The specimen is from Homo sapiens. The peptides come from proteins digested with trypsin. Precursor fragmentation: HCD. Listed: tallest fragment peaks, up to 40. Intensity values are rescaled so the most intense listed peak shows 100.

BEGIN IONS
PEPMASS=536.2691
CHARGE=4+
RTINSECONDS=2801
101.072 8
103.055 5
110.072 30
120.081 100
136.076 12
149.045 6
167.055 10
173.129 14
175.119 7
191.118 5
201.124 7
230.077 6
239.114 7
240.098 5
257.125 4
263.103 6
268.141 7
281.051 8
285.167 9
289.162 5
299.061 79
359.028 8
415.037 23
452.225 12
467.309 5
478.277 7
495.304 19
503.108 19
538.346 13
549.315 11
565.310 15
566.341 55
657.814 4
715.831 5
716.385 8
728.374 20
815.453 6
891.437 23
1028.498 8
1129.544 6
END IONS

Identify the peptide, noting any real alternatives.
QRPIAFDNATHYYLYNR
Match probability: 0.99

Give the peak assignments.
101.072 a1; 110.072 imm. H; 120.081 imm. F; 136.076 imm. Y; 175.119 y1; 230.077 internal DN; 239.114 internal TH; 263.103 internal FD; 268.141 b2-17; 285.167 b2; 289.162 y2; 452.225 y3; 467.309 a4; 478.277 b4-17; 495.304 b4; 538.346 a5; 549.315 b5-17; 565.310 y4; 566.341 b5; 657.814 y10^2; 728.374 y5; 891.437 y6; 1028.498 y7; 1129.544 y8